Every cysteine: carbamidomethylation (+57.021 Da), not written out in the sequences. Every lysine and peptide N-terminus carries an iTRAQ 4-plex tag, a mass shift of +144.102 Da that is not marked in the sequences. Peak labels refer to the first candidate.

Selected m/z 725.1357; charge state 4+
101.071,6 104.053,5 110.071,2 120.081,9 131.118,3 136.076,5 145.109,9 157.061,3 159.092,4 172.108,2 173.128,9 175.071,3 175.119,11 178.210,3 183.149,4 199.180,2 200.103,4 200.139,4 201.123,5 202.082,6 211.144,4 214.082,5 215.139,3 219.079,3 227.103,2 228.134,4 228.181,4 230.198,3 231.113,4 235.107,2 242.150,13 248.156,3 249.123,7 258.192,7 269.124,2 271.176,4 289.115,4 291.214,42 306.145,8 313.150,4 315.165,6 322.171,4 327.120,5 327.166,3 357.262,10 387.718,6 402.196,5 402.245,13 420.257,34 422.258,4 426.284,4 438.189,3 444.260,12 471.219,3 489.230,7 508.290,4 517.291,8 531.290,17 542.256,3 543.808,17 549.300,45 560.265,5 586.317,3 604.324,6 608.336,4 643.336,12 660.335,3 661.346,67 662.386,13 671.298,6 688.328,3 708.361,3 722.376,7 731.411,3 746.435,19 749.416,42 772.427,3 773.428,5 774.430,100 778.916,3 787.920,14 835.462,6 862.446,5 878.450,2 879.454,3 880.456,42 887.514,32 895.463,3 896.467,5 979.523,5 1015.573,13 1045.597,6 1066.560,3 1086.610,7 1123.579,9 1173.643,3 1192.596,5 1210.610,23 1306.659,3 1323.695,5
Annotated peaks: imm. Q at 101.071; imm. M at 104.053; cleaved tag at 145.109; SS-H2O internal at 157.061; QA-CO internal at 172.108; IS-CO internal at 173.128; SS internal at 175.071; QA internal at 200.103; NL-CO internal at 200.139; IS internal at 201.123; SN internal at 202.082; MS internal at 219.079; NL internal at 228.134; a1 at 230.198; LQ internal at 242.150; b1 at 258.192; SSN internal at 289.115; y1 at 291.214; SNL internal at 315.165; b2 at 357.262; SSNL internal at 402.196; y2-H2O at 402.245; y2 at 420.257; b3 at 517.291; y3-H2O at 531.290; y3 at 549.300; b4-H2O at 586.317; b4 at 604.324; b5-H2O at 643.336; b5 at 661.346; y4 at 662.386; y5-H2O at 731.411; a6 at 746.435; y5 at 749.416; b6 at 774.430; y6-H2O at 862.446; y6 at 880.456; b7 at 887.514; y7 at 979.523; b8 at 1015.573; y8 at 1066.560; b9 at 1086.610; y9 at 1123.579; b10 at 1173.643; y10-H2O at 1192.596; y10 at 1210.610; y11-NH3 at 1306.659; y11 at 1323.695
Sequences that fit:
* IVCSGLLQASSSNLISGSVMSIEEK 0.99
Mods: only the fixed ones
Elemental formula: C117[13C]6H213N31[15N]2O42S2
Share of listed intensity explained: 73%
Bonds covered: 21 of 24
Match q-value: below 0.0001
From protein: Prenylcysteine oxidase 1 (Pcyox1, Q9CQF9)
Protein positions: 256-280
Protein's organism: Mus musculus
Order not fixed by the main ion series: S11-L14

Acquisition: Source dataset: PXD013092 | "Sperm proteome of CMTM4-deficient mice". Species sampled: Mus musculus. Experimental condition: material: sperm; itraq mix: Cmtm4 knockout and wild type. enzyme=trypsin. Acquired on Q Exactive.